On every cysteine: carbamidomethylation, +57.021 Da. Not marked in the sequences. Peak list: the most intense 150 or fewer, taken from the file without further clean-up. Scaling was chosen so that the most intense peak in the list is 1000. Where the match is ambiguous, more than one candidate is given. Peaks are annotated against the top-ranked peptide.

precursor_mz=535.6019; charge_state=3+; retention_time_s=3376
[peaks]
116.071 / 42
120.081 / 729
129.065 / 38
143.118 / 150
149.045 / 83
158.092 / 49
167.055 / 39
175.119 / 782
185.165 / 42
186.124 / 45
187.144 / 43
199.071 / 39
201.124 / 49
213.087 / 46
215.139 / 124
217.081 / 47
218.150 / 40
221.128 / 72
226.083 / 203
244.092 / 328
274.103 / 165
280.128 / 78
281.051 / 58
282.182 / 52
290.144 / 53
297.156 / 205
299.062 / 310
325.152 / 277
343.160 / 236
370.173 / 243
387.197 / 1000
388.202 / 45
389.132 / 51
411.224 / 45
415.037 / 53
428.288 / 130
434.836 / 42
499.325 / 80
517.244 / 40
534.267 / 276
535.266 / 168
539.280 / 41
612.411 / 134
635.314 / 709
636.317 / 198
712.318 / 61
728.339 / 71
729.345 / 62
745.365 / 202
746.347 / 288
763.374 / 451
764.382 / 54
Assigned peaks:
175.119	y1+
290.144	y2+
387.197	y3+
635.314	y5+
763.374	y6+
244.092	b2+
343.160	b3+
158.092	y1-NH3+
370.173	y3-NH3+
517.244	y4-NH3+
745.365	y6-H2O+
746.347	y6-NH3+
226.083	b2-H2O+
325.152	b3-H2O+
539.280	b5-H2O+
712.318	b7-NH3+
187.144	int(LT-CO)
199.071	int(TD-H2O)
213.087	int(PD)
215.139	int(LT)
217.081	int(TD)
274.103	int(TDG)
120.081	imm F
388.202	y3+ M+1
636.317	y5+ M+1
764.382	y6+ M+1
Proposed peptide: ENVLTDGIQTFPDR
Chance of being right: 0.99
Other candidates: none
Mods: none
Molecular formula: C69H109N19O25
Calculated monoisotopic mass: 1603.7842 Da
Cleavages seen: 7 of 13
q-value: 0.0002
Source protein: Putative glucose-6-phosphate 1-epimerase (yeaD, P39173)
Species: Escherichia coli
Residues whose order the peaks leave open: E1-N2, L4-I8, T10-F11

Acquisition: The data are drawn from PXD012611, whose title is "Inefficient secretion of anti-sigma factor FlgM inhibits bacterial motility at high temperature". The analysed material came from Escherichia coli. Experimental condition: run type: fraction series; material: cells; pool: peptides of all growth temperatures (37°C and 42°C); extract: high pH reversed-phase peptide fraction. The digest was prepared with trypsin. Data were collected on Q Exactive.